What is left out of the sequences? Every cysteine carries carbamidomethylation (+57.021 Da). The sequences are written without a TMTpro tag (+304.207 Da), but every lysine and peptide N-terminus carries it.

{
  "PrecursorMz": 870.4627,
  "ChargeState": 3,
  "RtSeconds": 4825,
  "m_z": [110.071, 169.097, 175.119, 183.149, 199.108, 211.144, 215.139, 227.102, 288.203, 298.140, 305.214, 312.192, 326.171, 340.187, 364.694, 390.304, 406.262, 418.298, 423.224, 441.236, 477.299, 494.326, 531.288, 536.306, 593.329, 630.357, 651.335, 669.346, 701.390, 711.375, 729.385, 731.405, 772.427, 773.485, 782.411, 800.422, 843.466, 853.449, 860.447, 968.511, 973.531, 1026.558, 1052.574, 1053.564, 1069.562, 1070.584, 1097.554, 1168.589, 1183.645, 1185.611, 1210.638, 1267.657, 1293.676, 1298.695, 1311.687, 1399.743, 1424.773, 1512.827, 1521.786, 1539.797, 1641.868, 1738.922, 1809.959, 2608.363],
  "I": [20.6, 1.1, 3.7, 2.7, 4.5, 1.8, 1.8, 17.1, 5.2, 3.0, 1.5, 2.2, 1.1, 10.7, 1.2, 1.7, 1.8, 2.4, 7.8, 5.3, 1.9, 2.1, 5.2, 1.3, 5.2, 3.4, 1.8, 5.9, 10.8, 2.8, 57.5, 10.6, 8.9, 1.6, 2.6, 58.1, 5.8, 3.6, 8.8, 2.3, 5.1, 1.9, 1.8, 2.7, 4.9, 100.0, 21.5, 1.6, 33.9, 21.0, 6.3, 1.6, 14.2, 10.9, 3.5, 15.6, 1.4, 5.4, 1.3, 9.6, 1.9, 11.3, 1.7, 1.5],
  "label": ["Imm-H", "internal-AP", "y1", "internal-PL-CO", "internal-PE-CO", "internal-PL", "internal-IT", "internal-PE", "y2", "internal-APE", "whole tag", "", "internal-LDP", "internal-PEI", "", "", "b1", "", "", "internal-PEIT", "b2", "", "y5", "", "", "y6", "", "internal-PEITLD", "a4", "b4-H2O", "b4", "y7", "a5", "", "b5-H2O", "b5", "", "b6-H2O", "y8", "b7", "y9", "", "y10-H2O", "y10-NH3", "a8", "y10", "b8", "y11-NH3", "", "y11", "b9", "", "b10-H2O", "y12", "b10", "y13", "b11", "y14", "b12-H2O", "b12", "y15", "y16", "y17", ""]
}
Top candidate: TADHAAPEITLDPLETVGGEIR, very high, 99%
Modified residues: only the fixed ones
Chemical formula: C107[13C]7H186N28[15N]2O39
Calculated monoisotopic mass: 2608.3669 Da
Mass error: -0.2 ppm
Matched intensity: 88%
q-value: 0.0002

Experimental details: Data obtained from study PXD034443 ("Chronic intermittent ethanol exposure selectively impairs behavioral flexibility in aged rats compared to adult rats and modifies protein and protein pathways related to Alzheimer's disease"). This one is from Rattus norvegicus. Conditions of this sample: material: hippocampus; time: young adult (8 weeks old at start); tmt mix: ethanol gavage and water gavage rats; fraction: 13. Protease for the digest: trypsin. Instrument: Q Exactive HF.